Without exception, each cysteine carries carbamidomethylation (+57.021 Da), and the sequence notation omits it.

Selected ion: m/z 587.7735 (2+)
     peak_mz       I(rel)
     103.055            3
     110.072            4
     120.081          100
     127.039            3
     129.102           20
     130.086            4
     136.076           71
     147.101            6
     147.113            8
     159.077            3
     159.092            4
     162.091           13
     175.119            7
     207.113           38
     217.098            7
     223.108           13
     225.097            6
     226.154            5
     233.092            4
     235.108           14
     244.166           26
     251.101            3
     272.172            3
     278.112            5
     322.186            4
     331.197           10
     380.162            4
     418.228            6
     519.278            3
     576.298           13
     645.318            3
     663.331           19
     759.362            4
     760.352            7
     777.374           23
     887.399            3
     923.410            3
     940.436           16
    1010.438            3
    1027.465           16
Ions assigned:
147.113	y1
244.166	y2
331.197	y3
418.228	y4
519.278	y5
576.298	y6
663.331	y7
777.374	y8
940.436	y9
1027.465	y10
235.108	b2
129.102	y1-H2O
130.086	y1-NH3
226.154	y2-H2O
645.318	y7-H2O
759.362	y8-H2O
760.352	y8-NH3
923.410	y9-NH3
217.098	b2-H2O
380.162	b3-H2O
207.113	a2
159.077	GT internal
223.108	SY-CO internal
233.092	SY-H2O internal
251.101	SY internal
278.112	YN internal
120.081	immonium F
136.076	immonium Y
ID: FSYNSGTSSPK
Probability: 0.99
Other contenders: none in contention
Theoretical neutral mass: 1173.5302 Da
Intensity explained: 89%
Bond coverage: 10 of 10
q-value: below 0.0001
Measured neutral mass: 1173.532 Da
Order not shown by the fragments: none

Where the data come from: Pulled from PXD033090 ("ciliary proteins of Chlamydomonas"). The origin of the sample is Chlamydomonas reinhardtii. The sample: strain: 21gr (CC-1690, mt+); genotype: wild type; material: cilia. The protease here was trypsin. Acquisition details: instrument Q Exactive HF, fragmentation HCD.